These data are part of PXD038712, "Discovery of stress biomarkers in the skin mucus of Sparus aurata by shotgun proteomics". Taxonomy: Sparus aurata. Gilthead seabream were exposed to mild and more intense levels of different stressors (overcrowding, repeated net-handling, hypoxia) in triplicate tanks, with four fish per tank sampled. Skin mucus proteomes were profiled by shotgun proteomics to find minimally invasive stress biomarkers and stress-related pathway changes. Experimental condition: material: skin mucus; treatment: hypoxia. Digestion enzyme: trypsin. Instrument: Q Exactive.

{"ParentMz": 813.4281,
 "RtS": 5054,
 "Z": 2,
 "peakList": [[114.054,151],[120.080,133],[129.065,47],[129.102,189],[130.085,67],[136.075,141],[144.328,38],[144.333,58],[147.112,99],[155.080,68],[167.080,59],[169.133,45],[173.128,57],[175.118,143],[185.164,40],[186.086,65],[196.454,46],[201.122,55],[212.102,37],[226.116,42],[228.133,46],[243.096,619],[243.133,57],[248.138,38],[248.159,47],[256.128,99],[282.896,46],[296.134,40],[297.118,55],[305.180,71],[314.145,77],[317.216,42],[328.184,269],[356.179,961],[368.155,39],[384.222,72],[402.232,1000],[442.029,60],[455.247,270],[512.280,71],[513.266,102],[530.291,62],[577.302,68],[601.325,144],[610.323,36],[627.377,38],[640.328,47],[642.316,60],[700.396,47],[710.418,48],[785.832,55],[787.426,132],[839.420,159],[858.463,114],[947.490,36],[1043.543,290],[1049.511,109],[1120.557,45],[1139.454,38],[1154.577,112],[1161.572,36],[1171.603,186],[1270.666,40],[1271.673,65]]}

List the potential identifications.
[Acetyl]-AELVQGQASVAQPGTK
Confidence: very strong, 99%

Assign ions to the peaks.
114.054 = b1; 129.102 = y1-18; 130.085 = y1-17; 147.112 = y1; 155.080 = int PG; 186.086 = int QG; 226.116 = int QP; 228.133 = int VQ; 243.096 = b2; 243.133 = int EL; 248.159 = y2; 256.128 = int PGT; 305.180 = y3; 314.145 = int QGQ; 328.184 = a3; 356.179 = b3; 384.222 = y4-18; 402.232 = y4; 455.247 = b4; 512.280 = y5-18; 513.266 = y5-17; 530.291 = y5; 577.302 = y12-18^2; 601.325 = y6; 640.328 = b6; 700.396 = y7; 787.426 = y8; 839.420 = b8; 858.463 = y9; 1043.543 = y11; 1154.577 = y12-17; 1171.603 = y12; 1270.666 = y13